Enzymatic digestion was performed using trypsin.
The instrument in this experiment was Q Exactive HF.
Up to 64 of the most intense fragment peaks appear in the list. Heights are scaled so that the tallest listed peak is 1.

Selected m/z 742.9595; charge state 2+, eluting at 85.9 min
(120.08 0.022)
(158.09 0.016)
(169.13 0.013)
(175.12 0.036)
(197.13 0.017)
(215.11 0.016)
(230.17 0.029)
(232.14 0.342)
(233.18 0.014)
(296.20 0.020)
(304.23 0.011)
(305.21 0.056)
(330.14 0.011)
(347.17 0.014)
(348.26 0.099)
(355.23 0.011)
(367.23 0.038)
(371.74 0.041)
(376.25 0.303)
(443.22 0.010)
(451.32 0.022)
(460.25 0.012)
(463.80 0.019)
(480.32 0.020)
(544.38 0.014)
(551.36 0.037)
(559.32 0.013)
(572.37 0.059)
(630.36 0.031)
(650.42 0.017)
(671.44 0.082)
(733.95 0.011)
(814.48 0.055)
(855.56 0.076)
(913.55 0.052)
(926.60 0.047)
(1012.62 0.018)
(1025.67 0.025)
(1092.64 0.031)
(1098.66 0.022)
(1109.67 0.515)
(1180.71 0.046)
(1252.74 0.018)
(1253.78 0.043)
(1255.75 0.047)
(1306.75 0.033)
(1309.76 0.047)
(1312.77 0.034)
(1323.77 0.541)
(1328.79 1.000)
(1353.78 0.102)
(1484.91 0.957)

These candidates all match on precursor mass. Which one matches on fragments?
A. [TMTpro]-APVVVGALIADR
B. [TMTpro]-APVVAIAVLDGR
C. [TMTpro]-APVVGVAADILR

B, which is [TMTpro]-APVVAIAVLDGR.

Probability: 0.99
What each peak is: [(175.12, "y_1"), (232.14, "y_2"), (347.17, "y_3"), (460.25, "y_4"), (559.32, "y_5"), (630.36, "y_6"), (814.48, "y_8"), (913.55, "y_9"), (1012.62, "y_10"), (1109.67, "y_11"), (376.25, "b_1"), (572.37, "b_3"), (671.44, "b_4"), (855.56, "b_6"), (926.60, "b_7"), (1025.67, "b_8"), (1253.78, "b_10"), (158.09, "y_1-NH3"), (215.11, "y_2-NH3"), (330.14, "y_3-NH3"), (443.22, "y_4-NH3"), (1092.64, "y_11-NH3"), (348.26, "a_1"), (544.38, "a_3"), (733.95, "precursor-H2O++"), (1484.91, "precursor"), (296.20, "int PVV"), (355.23, "int VAIA"), (367.23, "int PVVA"), (480.32, "int PVVAI"), (551.36, "int PVVAIA"), (305.21, "whole tag")]